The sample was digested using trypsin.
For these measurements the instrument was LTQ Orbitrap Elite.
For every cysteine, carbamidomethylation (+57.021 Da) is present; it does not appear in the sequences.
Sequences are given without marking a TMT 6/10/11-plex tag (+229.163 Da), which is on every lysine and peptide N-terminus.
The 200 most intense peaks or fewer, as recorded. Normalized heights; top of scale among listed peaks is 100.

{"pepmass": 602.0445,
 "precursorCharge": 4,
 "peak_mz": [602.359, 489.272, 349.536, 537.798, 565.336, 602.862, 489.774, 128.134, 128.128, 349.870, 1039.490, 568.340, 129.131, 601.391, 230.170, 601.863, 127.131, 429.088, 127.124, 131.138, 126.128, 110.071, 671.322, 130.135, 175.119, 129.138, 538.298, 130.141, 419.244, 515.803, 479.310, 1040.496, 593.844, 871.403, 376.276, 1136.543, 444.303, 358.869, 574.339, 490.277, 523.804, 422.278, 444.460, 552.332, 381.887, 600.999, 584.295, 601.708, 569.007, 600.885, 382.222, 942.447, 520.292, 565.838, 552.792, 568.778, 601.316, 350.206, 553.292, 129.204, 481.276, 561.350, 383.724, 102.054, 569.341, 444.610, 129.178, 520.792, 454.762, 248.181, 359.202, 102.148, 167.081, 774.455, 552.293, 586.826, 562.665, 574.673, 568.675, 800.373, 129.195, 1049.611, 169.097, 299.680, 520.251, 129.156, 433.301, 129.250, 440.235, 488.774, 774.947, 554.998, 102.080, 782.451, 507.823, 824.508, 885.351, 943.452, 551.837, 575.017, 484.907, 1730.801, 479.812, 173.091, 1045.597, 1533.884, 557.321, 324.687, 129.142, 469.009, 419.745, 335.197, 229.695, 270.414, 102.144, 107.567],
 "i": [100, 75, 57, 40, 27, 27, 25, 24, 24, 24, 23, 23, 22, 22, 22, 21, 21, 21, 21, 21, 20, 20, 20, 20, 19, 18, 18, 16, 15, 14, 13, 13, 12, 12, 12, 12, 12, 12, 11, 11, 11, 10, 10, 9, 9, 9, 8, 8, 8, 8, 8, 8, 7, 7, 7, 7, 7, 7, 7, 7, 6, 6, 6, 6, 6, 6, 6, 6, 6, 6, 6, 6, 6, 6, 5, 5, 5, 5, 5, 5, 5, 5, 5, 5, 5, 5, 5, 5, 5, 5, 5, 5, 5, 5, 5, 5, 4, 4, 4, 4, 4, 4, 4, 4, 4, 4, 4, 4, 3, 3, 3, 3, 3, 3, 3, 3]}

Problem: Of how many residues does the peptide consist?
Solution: The peptide has 22 residues.

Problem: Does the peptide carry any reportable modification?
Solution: Yes. Modification entry: phosphorylation on S8.

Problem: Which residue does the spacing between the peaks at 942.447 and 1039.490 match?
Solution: The interval measures 97.043 and matches proline (P), residue mass 97.053.

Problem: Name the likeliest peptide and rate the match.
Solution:
  RPDAPAAS[Phospho]PPPPAAESGSAGHR - 99%

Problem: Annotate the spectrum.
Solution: 102.054 (E immonium), 110.071 (H immonium), 126.128 (tag reporter), 127.124 (tag reporter), 127.131 (tag reporter), 128.128 (tag reporter), 128.134 (tag reporter), 129.131 (tag reporter), 129.138 (tag reporter), 129.142 (tag reporter), 130.135 (tag reporter), 130.141 (tag reporter), 131.138 (tag reporter), 175.119 (y_1), 230.170 (intact tag), 299.680 (b_3^2), 335.197 (b_4^2), 383.724 (b_5^2), 419.244 (b_6^2), 419.745 (b_6^2 iso1), 440.235 (y_4), 454.762 (b_7^2), 489.272 (b_8-98^2), 489.774 (b_8-98^2 iso1), 490.277 (b_8-98^2 iso2), 520.251 (y_11^2), 537.798 (b_9-98^2), 538.298 (b_9-98^2 iso1), 568.778 (y_12^2), 584.295 (y_6), 671.322 (y_7), 800.373 (y_8), 871.403 (y_9), 942.447 (y_10), 943.452 (y_10 iso1), 1039.490 (y_11), 1040.496 (y_11 iso1), 1136.543 (y_12)

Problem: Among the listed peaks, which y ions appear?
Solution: y1, y4, y6, y7, y8, y9, y10, y11 and y12.

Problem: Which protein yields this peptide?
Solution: Smad nuclear interacting protein 1 (Snip1, Q5M9G6), residues 41 to 62.

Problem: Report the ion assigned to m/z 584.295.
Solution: m/z 584.295 is assigned as y_6, that is, the last 6 residues (GSAGHR), charge 1+.

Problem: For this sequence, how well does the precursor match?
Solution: Expected m/z 602.0445; deviation 0.0 ppm.